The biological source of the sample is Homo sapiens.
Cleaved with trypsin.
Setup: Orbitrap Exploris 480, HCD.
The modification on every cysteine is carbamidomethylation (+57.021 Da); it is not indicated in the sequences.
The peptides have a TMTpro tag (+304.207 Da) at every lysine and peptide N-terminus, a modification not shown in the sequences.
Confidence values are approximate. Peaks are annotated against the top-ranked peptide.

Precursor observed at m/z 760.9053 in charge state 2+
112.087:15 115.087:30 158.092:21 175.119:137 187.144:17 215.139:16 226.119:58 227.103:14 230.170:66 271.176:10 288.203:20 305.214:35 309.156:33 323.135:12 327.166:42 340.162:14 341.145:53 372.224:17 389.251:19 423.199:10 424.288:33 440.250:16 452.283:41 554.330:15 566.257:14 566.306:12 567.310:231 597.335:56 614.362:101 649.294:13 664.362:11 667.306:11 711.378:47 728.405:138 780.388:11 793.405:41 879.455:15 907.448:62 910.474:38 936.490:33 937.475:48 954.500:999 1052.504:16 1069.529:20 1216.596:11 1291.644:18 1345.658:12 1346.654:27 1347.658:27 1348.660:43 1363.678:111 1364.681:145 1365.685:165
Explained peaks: 175.119 y1, 288.203 y2, 389.251 y3, 614.362 y5, 728.405 y6, 954.500 y8, 1069.529 y9, 452.283 b1, 567.310 b2, 664.362 b3, 793.405 b4, 907.448 b5, 158.092 y1-NH3, 271.176 y2-NH3, 372.224 y3-NH3, 597.335 y5-NH3, 711.378 y6-NH3, 936.490 y8-H2O, 937.475 y8-NH3, 1052.504 y9-NH3, 424.288 a1, 879.455 a5, 187.144 internal-TL-CO, 215.139 internal-TL, 226.119 internal-PQ, 227.103 internal-PE, 309.156 internal-PQT-H2O, 323.135 internal-PEN-H2O, 327.166 internal-PQT, 340.162 internal-NPQ, 341.145 internal-PEN, 440.250 internal-PQTL, 566.257 internal-PENPQ, 667.306 internal-PENPQT, 112.087 Imm-R-NH3, 305.214 whole tag
Suggested sequence: FDPENPQTLR
Posterior probability: 99%
Next best: none
Modifications: only the fixed ones
Chemical formula: C61[13C]7H106N16[15N]2O21
Calculated mass: 1519.7955 Da
Error: +0.3 ppm
Source protein: RNA-binding protein with multiple splicing 2 (RBPMS2, Q6ZRY4)
Protein positions: 93-102